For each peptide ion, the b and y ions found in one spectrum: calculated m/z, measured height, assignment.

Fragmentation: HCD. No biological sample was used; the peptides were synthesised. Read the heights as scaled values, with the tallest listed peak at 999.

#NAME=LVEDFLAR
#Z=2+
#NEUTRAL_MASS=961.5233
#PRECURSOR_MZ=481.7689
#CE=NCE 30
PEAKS
175.119	50 "y1"
213.160	187 "b2"
246.156	50 "y2"
253.658	3 "y4^2"
342.202	17 "b3"
359.240	42 "y3"
425.227	4 "y7^2"
457.229	3 "b4"
506.309	205 "y4"
621.336	207 "y5"
750.378	999 "y6"
849.446	171 "y7"

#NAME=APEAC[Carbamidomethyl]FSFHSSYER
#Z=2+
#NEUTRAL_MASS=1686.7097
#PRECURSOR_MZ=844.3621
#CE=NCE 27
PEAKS
169.097	186 "b2"
175.119	152 "y1"
298.140	349 "b3"
304.162	60 "y2"
369.177	140 "b4"
467.225	52 "y3"
506.728	21 "y8^2"
529.208	115 "b5"
554.257	110 "y4"
580.262	42 "y9^2"
641.289	341 "y5"
660.277	152 "y10^2"
676.276	111 "b6"
695.796	428 "y11^2"
760.317	253 "y12^2"
763.308	61 "b7"
778.348	468 "y6"
808.844	999 "y13^2"
910.376	63 "b8"
925.416	277 "y7"
1012.448	512 "y8"
1047.435	142 "b9"
1134.467	63 "b10"
1159.517	432 "y9"
1221.499	21 "b11"
1319.547	369 "y10"
1390.584	256 "y11"
1513.605	67 "b13"
1519.627	203 "y12"

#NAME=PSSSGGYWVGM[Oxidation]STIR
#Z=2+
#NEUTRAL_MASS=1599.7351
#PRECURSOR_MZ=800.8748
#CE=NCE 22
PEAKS
175.119	162 "y1"
185.092	46 "b2"
272.124	61 "b3"
476.283	88 "y4"
623.318	64 "y5"
636.262	224 "b7"
680.340	999 "y6"
708.832	284 "y13^2"
752.348	235 "y14^2"
779.408	559 "y7"
822.342	298 "b8"
921.410	463 "b9"
965.487	568 "y8"
1128.551	156 "y9"
1185.572	221 "y10"
1242.594	211 "y11"
1329.626	81 "y12"
1416.658	60 "y13"